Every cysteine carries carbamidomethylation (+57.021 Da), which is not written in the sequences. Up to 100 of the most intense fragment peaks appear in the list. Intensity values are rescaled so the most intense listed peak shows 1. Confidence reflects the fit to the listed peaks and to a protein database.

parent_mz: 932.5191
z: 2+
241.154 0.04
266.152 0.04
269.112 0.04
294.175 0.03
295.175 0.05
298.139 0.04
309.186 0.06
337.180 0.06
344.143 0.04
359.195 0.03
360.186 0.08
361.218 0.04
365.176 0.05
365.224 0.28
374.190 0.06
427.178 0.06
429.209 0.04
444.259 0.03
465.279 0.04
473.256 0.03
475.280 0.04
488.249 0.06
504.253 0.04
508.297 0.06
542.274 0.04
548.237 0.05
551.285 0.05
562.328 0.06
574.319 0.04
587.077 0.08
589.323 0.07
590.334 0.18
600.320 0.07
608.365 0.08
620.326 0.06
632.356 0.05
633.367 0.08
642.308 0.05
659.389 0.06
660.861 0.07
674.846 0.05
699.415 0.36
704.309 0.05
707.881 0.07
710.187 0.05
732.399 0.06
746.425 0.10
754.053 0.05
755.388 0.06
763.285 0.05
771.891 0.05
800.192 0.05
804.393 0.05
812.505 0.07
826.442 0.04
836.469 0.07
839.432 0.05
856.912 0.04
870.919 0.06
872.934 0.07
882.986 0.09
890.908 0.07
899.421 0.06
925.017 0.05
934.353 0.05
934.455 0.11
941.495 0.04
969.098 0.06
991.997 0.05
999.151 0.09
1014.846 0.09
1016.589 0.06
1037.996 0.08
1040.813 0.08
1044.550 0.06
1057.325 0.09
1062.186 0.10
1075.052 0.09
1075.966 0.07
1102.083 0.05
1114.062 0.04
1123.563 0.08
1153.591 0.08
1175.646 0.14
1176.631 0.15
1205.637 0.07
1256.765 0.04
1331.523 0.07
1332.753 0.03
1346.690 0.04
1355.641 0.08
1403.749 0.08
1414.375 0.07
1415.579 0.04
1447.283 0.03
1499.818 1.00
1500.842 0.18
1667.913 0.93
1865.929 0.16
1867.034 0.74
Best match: (+26.02)-VAPAPAGVFTDIPISNIR
Reliability: low, 40%
Also possible: none
Observed mass: 1863.024 Da
Fragment assignments:
m/z 266.152: internal-PAP
m/z 365.224: b4
m/z 444.259: b5-H2O
m/z 590.334: b7
m/z 699.415: y6
m/z 812.505: y7
m/z 836.469: b9
m/z 1175.646: y10
m/z 1499.818: y14
m/z 1667.913: y16

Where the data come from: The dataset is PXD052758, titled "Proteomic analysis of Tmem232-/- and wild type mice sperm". Sample species: Mus musculus. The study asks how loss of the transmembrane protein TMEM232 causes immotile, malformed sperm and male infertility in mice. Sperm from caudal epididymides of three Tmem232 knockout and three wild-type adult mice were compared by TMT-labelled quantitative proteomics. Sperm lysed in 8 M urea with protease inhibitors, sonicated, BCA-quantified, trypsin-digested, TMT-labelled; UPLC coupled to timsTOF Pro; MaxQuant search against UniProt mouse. Experimental condition: material: sperm from caudal epididymis; time: 8 weeks old; multiplexed genotypes: Tmem232 knockout and wild type. Protease used: trypsin. MS/MS acquired on timsTOF Pro. Charge deconvolution was applied to those fragments whose charge was readable.